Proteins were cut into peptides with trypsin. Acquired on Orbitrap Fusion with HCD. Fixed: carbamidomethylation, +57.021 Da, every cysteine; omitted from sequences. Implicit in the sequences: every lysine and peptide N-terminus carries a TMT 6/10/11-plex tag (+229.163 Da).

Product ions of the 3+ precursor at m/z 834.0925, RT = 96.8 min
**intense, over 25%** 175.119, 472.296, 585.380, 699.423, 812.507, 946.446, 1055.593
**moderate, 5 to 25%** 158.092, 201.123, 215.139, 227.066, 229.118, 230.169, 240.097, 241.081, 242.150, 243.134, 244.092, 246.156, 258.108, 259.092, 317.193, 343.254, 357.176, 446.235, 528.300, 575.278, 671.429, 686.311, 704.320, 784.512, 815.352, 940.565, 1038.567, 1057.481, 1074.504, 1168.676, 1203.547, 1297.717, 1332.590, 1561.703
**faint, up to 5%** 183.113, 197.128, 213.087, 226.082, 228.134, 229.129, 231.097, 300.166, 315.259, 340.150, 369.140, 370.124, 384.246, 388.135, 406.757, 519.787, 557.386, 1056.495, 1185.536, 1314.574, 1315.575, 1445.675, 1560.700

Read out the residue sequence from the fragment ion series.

The 3+ precursor at m/z 834.0925 corresponds to a neutral mass of 2499.256 Da.

y series read C-terminus first; origin at water plus a proton (19.018):
y1 175.119: +156.101 = R
y2 246.156: +71.037 = A
y3 317.193: +71.037 = A
y4 446.235: +129.042 = E
y5 575.278: +129.043 = E
y6 704.320: +129.042 = E
y8 946.446: +242.126 = a gap consistent with E + L/I
y9 1074.504: +128.058 = Q
y10 1203.547: +129.043 = E
y11 1332.590: +129.043 = E
y12 1445.675: +113.085 = L/I
y13 1560.700: +115.025 = D
MH+ exceeds the last y ion by 939.56, corresponding to an unread stretch

With a proton (1.007) as the starting point, the b ladder from the N-terminus reads:
b1 343.254: +342.247 = L/I with the terminal +229.16
b2 472.296: +129.042 = E
b3 585.380: +113.084 = L/I
b4 699.423: +114.043 = N
b5 812.507: +113.084 = L/I
b6 940.565: +128.058 = Q
b7 1055.593: +115.028 = D
b8 1168.676: +113.083 = L/I
b9 1297.717: +129.041 = E

Result: LELNLQDLEEQ<gap 242.126>EEEAAR, incomplete where a mass is shown. Mass does not tell L from I, so L stands for either.

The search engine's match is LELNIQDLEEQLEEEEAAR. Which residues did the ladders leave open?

- LE: calculated 242.127, observed 242.126
Total: 2499.254 Da calculated, 2499.256 Da from the precursor.

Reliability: very high
Peak labels: [(175.12, "y1"), (246.16, "y2"), (317.19, "y3"), (446.24, "y4"), (575.28, "y5"), (704.32, "y6"), (946.45, "y8"), (1074.50, "y9"), (1203.55, "y10"), (1332.59, "y11"), (1445.68, "y12"), (1560.70, "y13"), (343.25, "b1"), (472.30, "b2"), (585.38, "b3"), (699.42, "b4"), (812.51, "b5"), (940.57, "b6"), (1055.59, "b7"), (1168.68, "b8"), (1297.72, "b9"), (158.09, "y1-NH3"), (229.13, "y2-NH3"), (300.17, "y3-NH3"), (686.31, "y6-H2O"), (815.35, "y7-H2O"), (1056.50, "y9-H2O"), (1057.48, "y9-NH3"), (1185.54, "y10-H2O"), (1314.57, "y11-H2O"), (1315.58, "y11-NH3"), (1038.57, "b7-NH3"), (315.26, "a1"), (557.39, "a3"), (671.43, "a4"), (784.51, "a5"), (201.12, "int. DL-CO"), (215.14, "int. EL-CO"), (228.13, "int. LN"), (229.12, "int. DL"), (231.10, "int. EE-CO"), (240.10, "int. EQ-H2O"), (241.08, "int. EE-H2O"), (242.15, "int. IQ"), (243.13, "int. EL"), (244.09, "int. QD"), (258.11, "int. EQ"), (259.09, "int. EE"), (357.18, "int. ELN"), (370.12, "int. EEE-H2O"), (388.14, "int. EEE"), (230.17, "whole tag"), (1561.70, "y13 13C")]